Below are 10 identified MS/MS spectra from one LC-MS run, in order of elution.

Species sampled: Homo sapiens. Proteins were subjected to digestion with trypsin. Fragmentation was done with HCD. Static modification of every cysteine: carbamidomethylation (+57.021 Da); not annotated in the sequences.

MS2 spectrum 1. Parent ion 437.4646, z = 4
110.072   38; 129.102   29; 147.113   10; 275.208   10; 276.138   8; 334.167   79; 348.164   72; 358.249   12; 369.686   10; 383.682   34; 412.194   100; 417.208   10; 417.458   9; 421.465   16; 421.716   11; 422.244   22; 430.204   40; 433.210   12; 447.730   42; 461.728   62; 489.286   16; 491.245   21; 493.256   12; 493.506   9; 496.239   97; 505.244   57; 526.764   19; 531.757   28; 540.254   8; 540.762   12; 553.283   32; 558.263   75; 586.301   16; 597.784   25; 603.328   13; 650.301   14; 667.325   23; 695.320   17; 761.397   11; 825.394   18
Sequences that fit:
1) SRADAGHAGVSANMM(ox)KK: 95%
Mods: oxidation on M15; Protein's organism: Homo sapiens; Observed mass: 1745.829 Da; Order taken from the database: S1-D4, A5-G6
Peak labels:
110.072   38 imm. H; 129.102   29 y(1)-H2O; 147.113   10 y(1); 275.208   10 y(2); 276.138   8 int M(ox)K; 334.167   79 y(5)^2; 348.164   72 b(7)^2; 358.249   12 unknown; 369.686   10 y(6)^2; 383.682   34 b(8)^2; 412.194   100 b(9)^2; 417.208   10 unknown; 417.458   9 unknown; 421.465   16 precursor-CH4SO^4; 421.716   11 precursor-CH4SO^4 M+1; 422.244   22 y(3); 430.204   40 b(4); 433.210   12 precursor-NH3^4; 447.730   42 unknown; 461.728   62 b(10)^2; 489.286   16 y(4)-CH4SO; 491.245   21 y(9)^2; 493.256   12 unknown; 493.506   9 unknown; 496.239   97 b(11)-H2O^2; 505.244   57 b(11)^2; 526.764   19 y(10)^2; 531.757   28 b(12)-H2O^2; 540.254   8 b(6)-H2O; 540.762   12 b(12)^2; 553.283   32 y(4); 558.263   75 b(6); 586.301   16 unknown; 597.784   25 b(13)^2; 603.328   13 y(5)-CH4SO; 650.301   14 y(5)-NH3; 667.325   23 y(5); 695.320   17 b(7); 761.397   11 y(7)-CH4SO; 825.394   18 y(7)

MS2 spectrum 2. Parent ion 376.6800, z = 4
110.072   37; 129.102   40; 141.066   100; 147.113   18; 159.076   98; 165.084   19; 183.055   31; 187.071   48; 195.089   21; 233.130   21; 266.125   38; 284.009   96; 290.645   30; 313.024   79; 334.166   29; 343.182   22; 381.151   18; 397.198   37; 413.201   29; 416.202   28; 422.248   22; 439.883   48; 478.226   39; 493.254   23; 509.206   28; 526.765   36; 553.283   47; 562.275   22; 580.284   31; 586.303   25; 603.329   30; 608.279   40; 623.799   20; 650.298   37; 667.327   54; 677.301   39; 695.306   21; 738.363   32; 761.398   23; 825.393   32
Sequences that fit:
1) ADAGHAGVSANMM(ox)KK: 90%
2) ADAGHAGVSANM(ox)MKK: 10%
Too few site-determining ions to place the modification firmly.
Mods: oxidation on M13; Protein's organism: Homo sapiens; Observed mass: 1502.691 Da; Order taken from the database: A6-V8, M13-K14
Peak labels (best match):
110.072   37 imm. H; 129.102   40 y(1)-H2O; 141.066   100 unknown; 147.113   18 y(1); 159.076   98 a(2); 165.084   19 unknown; 183.055   31 unknown; 187.071   48 b(2); 195.089   21 int GH; 233.130   21 unknown; 266.125   38 int AGH; 284.009   96 unknown; 290.645   30 unknown; 313.024   79 unknown; 334.166   29 y(5)^2; 343.182   22 unknown; 381.151   18 int DAGH; 397.198   37 y(11)^3; 413.201   29 y(7)^2; 416.202   28 y(12)^3; 422.248   22 y(3); 439.883   48 y(13)^3; 478.226   39 y(14)^3; 493.254   23 unknown; 509.206   28 unknown; 526.765   36 y(10)^2; 553.283   47 y(4); 562.275   22 unknown; 580.284   31 unknown; 586.303   25 unknown; 603.329   30 y(5)-CH4SO; 608.279   40 unknown; 623.799   20 y(12)^2; 650.298   37 y(5)-NH3; 667.327   54 y(5); 677.301   39 unknown; 695.306   21 unknown; 738.363   32 y(6); 761.398   23 y(7)-CH4SO; 825.393   32 y(7)

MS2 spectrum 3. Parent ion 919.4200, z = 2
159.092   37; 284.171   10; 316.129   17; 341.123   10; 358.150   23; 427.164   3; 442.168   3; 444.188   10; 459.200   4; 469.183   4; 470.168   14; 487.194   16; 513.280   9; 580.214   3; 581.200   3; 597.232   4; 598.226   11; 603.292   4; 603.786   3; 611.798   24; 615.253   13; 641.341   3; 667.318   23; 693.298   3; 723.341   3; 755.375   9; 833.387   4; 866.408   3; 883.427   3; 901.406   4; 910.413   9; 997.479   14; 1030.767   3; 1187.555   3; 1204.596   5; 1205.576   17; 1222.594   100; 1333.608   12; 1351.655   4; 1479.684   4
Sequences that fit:
1) GNWEQPQNQNQTQHK at M+1: 90%
Mods: none; Protein's organism: Homo sapiens; Observed mass: 1836.825 Da (M+1 peak); Order taken from the database: G1-N2, P6-Q7, T12-Q13, H14-K15
Peak labels:
159.092   37 imm. W; 284.171   10 y(2); 316.129   17 int WE; 341.123   10 b(3)-NH3; 358.150   23 b(3); 427.164   3 unknown; 442.168   3 unknown; 444.188   10 int WEQ; 459.200   4 a(4); 469.183   4 b(4)-H2O; 470.168   14 b(4)-NH3; 487.194   16 b(4); 513.280   9 y(4); 580.214   3 unknown; 581.200   3 unknown; 597.232   4 b(5)-H2O; 598.226   11 b(5)-NH3; 603.292   4 y(10)-NH3^2; 603.786   3 unknown; 611.798   24 y(10)^2; 615.253   13 b(5); 641.341   3 y(5); 667.318   23 y(11)-NH3^2; 693.298   3 unknown; 723.341   3 unknown; 755.375   9 y(6); 833.387   4 y(13)^2; 866.408   3 y(7)-NH3; 883.427   3 y(7); 901.406   4 unknown; 910.413   9 precursor-NH3^2; 997.479   14 y(8); 1030.767   3 unknown; 1187.555   3 unknown; 1204.596   5 y(10)-H2O; 1205.576   17 y(10)-NH3; 1222.594   100 y(10); 1333.608   12 y(11)-NH3; 1351.655   4 unknown; 1479.684   4 y(12)

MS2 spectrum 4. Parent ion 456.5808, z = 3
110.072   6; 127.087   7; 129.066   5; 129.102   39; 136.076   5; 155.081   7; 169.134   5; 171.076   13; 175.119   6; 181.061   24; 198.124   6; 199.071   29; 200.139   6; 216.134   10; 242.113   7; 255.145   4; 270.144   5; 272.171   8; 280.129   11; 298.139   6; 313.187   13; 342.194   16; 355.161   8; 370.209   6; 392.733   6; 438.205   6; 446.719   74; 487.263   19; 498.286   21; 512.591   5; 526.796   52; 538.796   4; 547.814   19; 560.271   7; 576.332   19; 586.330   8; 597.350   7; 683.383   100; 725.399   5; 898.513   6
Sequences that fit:
1) (ac)-SSVGPSKPVSQPR: 99%
Mods: acetylation on the N-terminus; Protein's organism: Homo sapiens; Observed mass: 1366.721 Da; Order taken from the database: S1-S2, S6-K7, S10-Q11
Peak labels:
110.072   6 unknown; 127.087   7 int GP-CO; 129.066   5 unknown; 129.102   39 unknown; 136.076   5 unknown; 155.081   7 int GP; 169.134   5 unknown; 171.076   13 unknown; 175.119   6 y(1); 181.061   24 unknown; 198.124   6 int SK-H2O; 199.071   29 b(2)-H2O; 200.139   6 unknown; 216.134   10 int SK; 242.113   7 int GPS; 255.145   4 y(2)-NH3; 270.144   5 unknown; 272.171   8 y(2); 280.129   11 unknown; 298.139   6 b(3)-H2O; 313.187   13 int PSK; 342.194   16 y(6)^2; 355.161   8 b(4)-H2O; 370.209   6 int GPSK; 392.733   6 unknown; 438.205   6 unknown; 446.719   74 unknown; 487.263   19 y(4); 498.286   21 y(9)^2; 512.591   5 unknown; 526.796   52 y(10)^2; 538.796   4 unknown; 547.814   19 unknown; 560.271   7 unknown; 576.332   19 y(11)^2; 586.330   8 y(5); 597.350   7 unknown; 683.383   100 y(6); 725.399   5 unknown; 898.513   6 y(8)

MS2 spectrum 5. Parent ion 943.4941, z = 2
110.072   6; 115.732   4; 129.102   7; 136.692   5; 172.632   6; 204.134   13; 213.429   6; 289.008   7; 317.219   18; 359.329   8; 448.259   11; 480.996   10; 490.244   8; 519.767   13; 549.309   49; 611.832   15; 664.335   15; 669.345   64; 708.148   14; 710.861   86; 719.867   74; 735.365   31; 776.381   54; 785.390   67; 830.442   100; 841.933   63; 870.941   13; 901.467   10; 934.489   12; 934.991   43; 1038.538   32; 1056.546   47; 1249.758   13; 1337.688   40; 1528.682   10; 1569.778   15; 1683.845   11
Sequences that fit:
1) VATSRISDAHLADTMIGK: 99%
Mods: none; Protein's organism: Homo sapiens; Observed mass: 1884.974 Da; Order taken from the database: V1-D8, G17-K18
Peak labels:
110.072   6 imm. H; 115.732   4 unknown; 129.102   7 y(1)-H2O; 136.692   5 unknown; 172.632   6 unknown; 204.134   13 y(2); 213.429   6 unknown; 289.008   7 unknown; 317.219   18 y(3); 359.329   8 unknown; 448.259   11 y(4); 480.996   10 unknown; 490.244   8 unknown; 519.767   13 b(10)^2; 549.309   49 y(5); 611.832   15 b(12)^2; 664.335   15 y(6); 669.345   64 b(13)^2; 708.148   14 unknown; 710.861   86 b(14)-H2O^2; 719.867   74 b(14)^2; 735.365   31 y(7); 776.381   54 b(15)-H2O^2; 785.390   67 b(15)^2; 830.442   100 b(8); 841.933   63 b(16)^2; 870.941   13 unknown; 901.467   10 b(9); 934.489   12 precursor-H2O^2; 934.991   43 precursor-NH3^2; 1038.538   32 b(10); 1056.546   47 y(10); 1249.758   13 unknown; 1337.688   40 b(13); 1528.682   10 unknown; 1569.778   15 b(15); 1683.845   11 unknown

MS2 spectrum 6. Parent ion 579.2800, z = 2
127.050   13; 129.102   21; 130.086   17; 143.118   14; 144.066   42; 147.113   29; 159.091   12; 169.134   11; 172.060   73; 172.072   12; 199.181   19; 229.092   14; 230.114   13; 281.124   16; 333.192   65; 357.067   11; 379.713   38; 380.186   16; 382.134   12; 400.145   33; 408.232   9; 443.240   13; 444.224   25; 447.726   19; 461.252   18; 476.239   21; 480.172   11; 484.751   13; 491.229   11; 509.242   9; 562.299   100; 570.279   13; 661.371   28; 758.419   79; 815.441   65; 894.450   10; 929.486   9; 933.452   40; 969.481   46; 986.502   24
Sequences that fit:
1) (ac)-EGNGPVTQWK: 90%
Mods: acetylation on the N-terminus; Protein's organism: Homo sapiens; Observed mass: 1156.545 Da; Order taken from the database: none
Peak labels:
127.050   13 unknown; 129.102   21 y(1)-H2O; 130.086   17 y(1)-NH3; 143.118   14 unknown; 144.066   42 a(1); 147.113   29 y(1); 159.091   12 imm. W; 169.134   11 unknown; 172.060   73 b(1); 172.072   12 int GN; 199.181   19 unknown; 229.092   14 int GNG; 230.114   13 int TQ; 281.124   16 unknown; 333.192   65 y(2); 357.067   11 unknown; 379.713   38 y(6)^2; 380.186   16 unknown; 382.134   12 b(4)-H2O; 400.145   33 b(4); 408.232   9 unknown; 443.240   13 y(3)-H2O; 444.224   25 y(3)-NH3; 447.726   19 unknown; 461.252   18 y(3); 476.239   21 unknown; 480.172   11 b(5)-NH3; 484.751   13 y(9)-H2O^2; 491.229   11 unknown; 509.242   9 unknown; 562.299   100 y(4); 570.279   13 precursor-H2O^2; 661.371   28 y(5); 758.419   79 y(6); 815.441   65 y(7); 894.450   10 unknown; 929.486   9 y(8); 933.452   40 unknown; 969.481   46 y(9)-NH3; 986.502   24 y(9)

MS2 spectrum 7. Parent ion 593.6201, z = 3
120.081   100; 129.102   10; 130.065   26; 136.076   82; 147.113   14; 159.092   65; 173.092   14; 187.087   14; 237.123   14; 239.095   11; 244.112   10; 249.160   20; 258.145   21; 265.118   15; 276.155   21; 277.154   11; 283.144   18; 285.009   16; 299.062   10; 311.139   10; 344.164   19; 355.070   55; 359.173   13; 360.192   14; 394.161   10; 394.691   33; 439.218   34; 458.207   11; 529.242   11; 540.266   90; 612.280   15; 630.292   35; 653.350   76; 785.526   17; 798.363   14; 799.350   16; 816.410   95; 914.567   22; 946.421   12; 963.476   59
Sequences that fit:
1) APVM(ox)NTWFYITYEK: 99%
Mods: oxidation on M4; Observed mass: 1777.838 Da; Order taken from the database: A1-N5
Peak labels:
120.081   100 imm. F; 129.102   10 y(1)-H2O; 130.065   26 unknown; 136.076   82 imm. Y; 147.113   14 y(1); 159.092   65 imm. W; 173.092   14 unknown; 187.087   14 unknown; 237.123   14 int TY-CO; 239.095   11 unknown; 244.112   10 unknown; 249.160   20 int YI-CO; 258.145   21 y(2)-H2O; 265.118   15 int TY; 276.155   21 y(2); 277.154   11 int YI; 283.144   18 int FY-CO; 285.009   16 unknown; 299.062   10 unknown; 311.139   10 int FY; 344.164   19 int PVM(ox); 355.070   55 unknown; 359.173   13 unknown; 360.192   14 unknown; 394.161   10 int TYE; 394.691   33 unknown; 439.218   34 y(3); 458.207   11 int PVM(ox)N; 529.242   11 b(5); 540.266   90 y(4); 612.280   15 b(6)-H2O; 630.292   35 b(6); 653.350   76 y(5); 785.526   17 unknown; 798.363   14 b(7)-H2O; 799.350   16 b(7)-NH3; 816.410   95 y(6); 914.567   22 unknown; 946.421   12 b(8)-NH3; 963.476   59 y(7)

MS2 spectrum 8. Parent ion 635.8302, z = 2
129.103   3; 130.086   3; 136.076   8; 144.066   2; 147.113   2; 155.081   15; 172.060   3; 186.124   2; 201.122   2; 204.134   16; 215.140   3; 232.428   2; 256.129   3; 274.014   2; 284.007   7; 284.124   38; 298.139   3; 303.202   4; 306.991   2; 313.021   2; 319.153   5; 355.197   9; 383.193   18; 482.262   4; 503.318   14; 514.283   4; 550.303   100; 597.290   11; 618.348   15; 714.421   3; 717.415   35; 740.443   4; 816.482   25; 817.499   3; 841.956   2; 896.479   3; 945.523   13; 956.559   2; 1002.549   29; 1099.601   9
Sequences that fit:
1) (ac)-EPGEVVDSLVGK: 99%
Mods: acetylation on the N-terminus; Observed mass: 1269.646 Da; Order taken from the database: S8-L9
Peak labels:
129.103   3 y(1)-H2O; 130.086   3 y(1)-NH3; 136.076   8 unknown; 144.066   2 a(1); 147.113   2 y(1); 155.081   15 int PG; 172.060   3 b(1); 186.124   2 y(2)-H2O; 201.122   2 int SL; 204.134   16 y(2); 215.140   3 unknown; 232.428   2 unknown; 256.129   3 unknown; 274.014   2 unknown; 284.007   7 unknown; 284.124   38 int PGE; 298.139   3 a(3); 303.202   4 y(3); 306.991   2 unknown; 313.021   2 unknown; 319.153   5 unknown; 355.197   9 unknown; 383.193   18 int PGEV; 482.262   4 int PGEVV; 503.318   14 y(5); 514.283   4 unknown; 550.303   100 y(11)^2; 597.290   11 int PGEVVD; 618.348   15 y(6); 714.421   3 unknown; 717.415   35 y(7); 740.443   4 unknown; 816.482   25 y(8); 817.499   3 unknown; 841.956   2 unknown; 896.479   3 unknown; 945.523   13 y(9); 956.559   2 unknown; 1002.549   29 y(10); 1099.601   9 y(11)

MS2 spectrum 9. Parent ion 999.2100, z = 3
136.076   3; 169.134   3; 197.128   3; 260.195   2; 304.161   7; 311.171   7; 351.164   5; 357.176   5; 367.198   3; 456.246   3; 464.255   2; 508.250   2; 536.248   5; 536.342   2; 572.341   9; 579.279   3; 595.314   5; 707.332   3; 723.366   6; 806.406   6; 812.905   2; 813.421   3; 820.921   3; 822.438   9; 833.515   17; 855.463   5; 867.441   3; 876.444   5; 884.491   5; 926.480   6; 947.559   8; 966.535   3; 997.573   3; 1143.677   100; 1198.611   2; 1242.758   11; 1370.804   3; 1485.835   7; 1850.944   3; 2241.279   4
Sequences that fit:
1) (carb)-EGNGPVTQWKGTVLDQVPVNPSLYLIK: 90%
Mods: carbamylation on the N-terminus; Protein's organism: Homo sapiens; Observed mass: 2994.608 Da; Order taken from the database: E1-L14, P18-V19, P21-L23, Y24-L25, I26-K27
Peak labels:
136.076   3 imm. Y; 169.134   3 int PV-CO; 197.128   3 int PV; 260.195   2 y(2); 304.161   7 unknown; 311.171   7 int PVN; 351.164   5 unknown; 357.176   5 int LDQ; 367.198   3 unknown; 456.246   3 int VLDQ; 464.255   2 unknown; 508.250   2 unknown; 536.248   5 unknown; 536.342   2 y(4); 572.341   9 y(10)^2; 579.279   3 unknown; 595.314   5 unknown; 707.332   3 unknown; 723.366   6 unknown; 806.406   6 unknown; 812.905   2 unknown; 813.421   3 unknown; 820.921   3 unknown; 822.438   9 unknown; 833.515   17 y(7); 855.463   5 unknown; 867.441   3 unknown; 876.444   5 unknown; 884.491   5 unknown; 926.480   6 unknown; 947.559   8 y(8); 966.535   3 unknown; 997.573   3 unknown; 1143.677   100 y(10); 1198.611   2 unknown; 1242.758   11 y(11); 1370.804   3 y(12); 1485.835   7 y(13); 1850.944   3 unknown; 2241.279   4 unknown

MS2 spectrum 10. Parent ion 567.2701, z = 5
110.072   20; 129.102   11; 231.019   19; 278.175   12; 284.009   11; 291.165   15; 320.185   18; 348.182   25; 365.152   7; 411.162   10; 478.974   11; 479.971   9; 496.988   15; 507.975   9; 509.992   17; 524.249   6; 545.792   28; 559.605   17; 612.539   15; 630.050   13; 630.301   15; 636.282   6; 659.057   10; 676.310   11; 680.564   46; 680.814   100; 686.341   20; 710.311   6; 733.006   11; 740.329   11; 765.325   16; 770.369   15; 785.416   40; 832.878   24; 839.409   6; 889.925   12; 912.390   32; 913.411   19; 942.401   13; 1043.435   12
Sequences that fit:
1) ISDAHLADTMIGKAVEHMFETEDGSK: 90%
Mods: none; Protein's organism: Homo sapiens; Observed mass: 2831.314 Da; Order taken from the database: I1-H5, L6-I11, G12-K13, A14-H17, T21-D23, G24-K26
Peak labels:
110.072   20 imm. H; 129.102   11 y(1)-H2O; 231.019   19 unknown; 278.175   12 unknown; 284.009   11 unknown; 291.165   15 y(3); 320.185   18 unknown; 348.182   25 unknown; 365.152   7 unknown; 411.162   10 int SDAH; 478.974   11 unknown; 479.971   9 unknown; 496.988   15 unknown; 507.975   9 unknown; 509.992   17 unknown; 524.249   6 b(5); 545.792   28 unknown; 559.605   17 unknown; 612.539   15 unknown; 630.050   13 unknown; 630.301   15 unknown; 636.282   6 y(6); 659.057   10 unknown; 676.310   11 unknown; 680.564   46 unknown; 680.814   100 unknown; 686.341   20 unknown; 710.311   6 unknown; 733.006   11 b(20)^3; 740.329   11 y(13)^2; 765.325   16 y(7); 770.369   15 y(21)^3; 785.416   40 unknown; 832.878   24 y(15)^2; 839.409   6 unknown; 889.925   12 unknown; 912.390   32 y(8); 913.411   19 unknown; 942.401   13 unknown; 1043.435   12 y(9)